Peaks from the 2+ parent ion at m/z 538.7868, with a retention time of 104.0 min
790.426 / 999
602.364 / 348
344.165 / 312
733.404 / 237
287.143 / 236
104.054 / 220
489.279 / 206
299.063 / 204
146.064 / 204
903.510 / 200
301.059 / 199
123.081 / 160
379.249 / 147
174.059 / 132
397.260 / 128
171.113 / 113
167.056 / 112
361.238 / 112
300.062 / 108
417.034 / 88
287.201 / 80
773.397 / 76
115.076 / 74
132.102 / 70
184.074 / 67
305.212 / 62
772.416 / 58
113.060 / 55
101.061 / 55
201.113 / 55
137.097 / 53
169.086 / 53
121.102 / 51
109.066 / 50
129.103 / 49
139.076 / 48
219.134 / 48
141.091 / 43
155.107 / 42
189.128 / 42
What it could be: {"[+42.0106]-MLGMIRNSL": "99%"}
Modifications: acetylation on the N-terminus
Error: +6.7 ppm
Matched intensity: 62%
Backbone bonds with an ion: 7 of 8
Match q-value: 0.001
Precursor neutral mass: 1075.559 Da
Order taken from the database: R6-N7
Matched peaks: 132.102 -> y1; 219.134 -> y2; 489.279 -> y4; 602.364 -> y5; 733.404 -> y6; 790.426 -> y7; 903.510 -> y8; 174.059 -> b1; 287.143 -> b2; 344.165 -> b3; 772.416 -> y7-18; 773.397 -> y7-17; 146.064 -> a1; 171.113 -> LG internal; 104.054 -> imm M

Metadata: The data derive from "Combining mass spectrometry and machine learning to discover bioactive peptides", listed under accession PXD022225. This one is from Mus musculus. Heat-stabilized tissue extracted with 0.5% acetic acid or 6 M urea, 10 kDa MWCO filtration, C8 StageTips, no reduction/alkylation; nano-LC C18 160 min gradient on Q Exactive/QE HF, top6 HCD DDA. Sample conditions: material: brain; strain: C57BL/KS; genotype: Lepr db/+; health: lean control; time: age 15 weeks. Protease treatment was omitted before the peptides were measured. Spectra were acquired by HCD fragmentation.